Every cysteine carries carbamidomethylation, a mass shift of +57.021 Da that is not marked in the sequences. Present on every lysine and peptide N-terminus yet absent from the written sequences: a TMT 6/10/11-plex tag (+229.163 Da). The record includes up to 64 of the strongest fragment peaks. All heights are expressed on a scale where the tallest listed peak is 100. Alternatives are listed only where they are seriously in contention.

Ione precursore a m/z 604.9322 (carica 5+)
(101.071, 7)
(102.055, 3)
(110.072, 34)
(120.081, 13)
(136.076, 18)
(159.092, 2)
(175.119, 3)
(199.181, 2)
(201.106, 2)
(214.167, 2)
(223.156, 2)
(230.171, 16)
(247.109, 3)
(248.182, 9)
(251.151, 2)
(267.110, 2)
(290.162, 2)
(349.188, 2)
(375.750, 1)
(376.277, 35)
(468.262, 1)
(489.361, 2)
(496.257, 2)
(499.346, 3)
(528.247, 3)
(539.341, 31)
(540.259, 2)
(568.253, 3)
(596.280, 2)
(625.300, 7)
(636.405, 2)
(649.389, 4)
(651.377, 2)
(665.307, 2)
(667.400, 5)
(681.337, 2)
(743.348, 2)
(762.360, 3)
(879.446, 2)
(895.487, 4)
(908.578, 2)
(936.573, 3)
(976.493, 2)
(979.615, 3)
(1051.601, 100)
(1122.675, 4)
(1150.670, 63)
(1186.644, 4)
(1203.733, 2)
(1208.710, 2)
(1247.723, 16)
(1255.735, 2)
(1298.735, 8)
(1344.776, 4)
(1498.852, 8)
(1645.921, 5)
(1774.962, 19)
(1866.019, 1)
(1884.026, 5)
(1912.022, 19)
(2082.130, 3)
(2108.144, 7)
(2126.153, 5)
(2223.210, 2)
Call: KYWDVPPPGFEHITPMQYK (confidence 99%)
Chemical formula: C136[13C]12H217N28[15N]3O34S
Share of listed intensity explained: 87%
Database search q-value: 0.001
From protein: Splicing factor U2AF 65 kDa subunit (U2AF2, P26368)
Species: Homo sapiens
Neutral mass: 3019.625 Da
Matched peaks:
- 376.28: y1+
- 539.34: y2+
- 667.40: y3+
- 895.49: y5+
- 375.75: b2++
- 936.57: b3+
- 1051.60: b4+
- 1150.67: b5+
- 1247.72: b6+
- 1344.78: b7+
- 1498.85: b9+
- 1645.92: b10+
- 1774.96: b11+
- 1912.02: b12+
- 2126.15: b14+
- 2223.21: b15+
- 649.39: y3-H2O+
- 2108.14: b14-H2O+
- 908.58: a3+
- 1122.68: a5+
- 1884.03: a12+
- 223.16: int. HI-CO
- 251.15: int. HI
- 267.11: int. EH
- 349.19: int. PPPG
- 496.26: int. PPPGF
- 528.25: int. PPGFE
- 568.25: int. PGFEH
- 625.30: int. PPPGFE
- 665.31: int. PPGFEH
- 681.34: int. PGFEHI
- 101.07: imm. Q
- 102.06: imm. E
- 110.07: imm. H
- 120.08: imm. F
- 136.08: imm. Y
- 159.09: imm. W
- 230.17: whole tag

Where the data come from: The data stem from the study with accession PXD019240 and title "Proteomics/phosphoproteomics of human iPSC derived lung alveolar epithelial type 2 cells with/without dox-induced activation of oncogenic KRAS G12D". Taxon: Homo sapiens. Sample conditions: strain: iPSC line with NKX2-1 GFP and SFTPC tdTomato reporters; material: iPSC-derived alveolar epithelial type 2 cells; genotype: doxycycline-inducible KRAS G12D in AAVS1; extract: whole proteome; tmt mix: doxycycline vs vehicle. Proteolytic enzyme: trypsin. Which instrument? Q Exactive HF-X. These are deconvoluted peaks, so an ion of higher charge, the precursor included, can appear at its 1+ m/z.